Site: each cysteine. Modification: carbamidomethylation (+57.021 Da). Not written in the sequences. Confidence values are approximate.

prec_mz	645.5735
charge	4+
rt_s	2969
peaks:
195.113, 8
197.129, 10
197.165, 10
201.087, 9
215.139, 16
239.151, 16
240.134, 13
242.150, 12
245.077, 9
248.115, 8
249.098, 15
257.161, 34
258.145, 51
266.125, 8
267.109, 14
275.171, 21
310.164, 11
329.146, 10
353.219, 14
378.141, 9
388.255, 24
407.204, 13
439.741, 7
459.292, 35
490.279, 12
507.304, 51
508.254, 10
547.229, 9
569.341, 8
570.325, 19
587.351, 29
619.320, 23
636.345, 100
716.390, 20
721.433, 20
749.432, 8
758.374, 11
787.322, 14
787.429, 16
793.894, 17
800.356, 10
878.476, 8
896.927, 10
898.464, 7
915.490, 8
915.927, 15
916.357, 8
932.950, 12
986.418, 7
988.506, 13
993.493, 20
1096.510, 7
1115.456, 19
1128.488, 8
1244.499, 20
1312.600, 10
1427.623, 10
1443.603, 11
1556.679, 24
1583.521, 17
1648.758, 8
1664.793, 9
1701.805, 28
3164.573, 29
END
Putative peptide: KIQHEIEDAEERADQAEQALQK
Posterior probability: 0.98
Molecular formula: C107H175N33O41
Calculated monoisotopic mass: 2578.2623 Da
Mass error: +1.0 ppm
Matched intensity: 68%
Labelled peaks:
ion	m/z
AE internal	201.087
IQ internal	242.150
ED internal	245.077
HE-H2O internal	249.098
y2-H2O	257.161
y2-NH3	258.145
QH internal	266.125
HE internal	267.109
y2	275.171
b5-NH3^2+	310.164
QAE internal	329.146
b3-NH3	353.219
y3	388.255
b7^2+	439.741
y4	459.292
b4-NH3	490.279
b4	507.304
IQHE internal	508.254
y5-NH3	570.325
y5	587.351
b5-NH3	619.320
b5	636.345
y6	716.390
a6	721.433
b6	749.432
y13^2+	758.374
y7	787.429
y14^2+	793.894
b7	878.476
b15^2+	896.927
y8-NH3	898.464
y8	915.490
y16^2+	915.927
b8	993.493
b19^2+	1096.510
b14	1664.793
y15	1701.805

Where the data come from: Organism(s): Schistosoma mansoni. Recorded for this sample: material: esophageal fragment; time: adult, 45 days after mouse infection. The enzyme used for digestion was trypsin.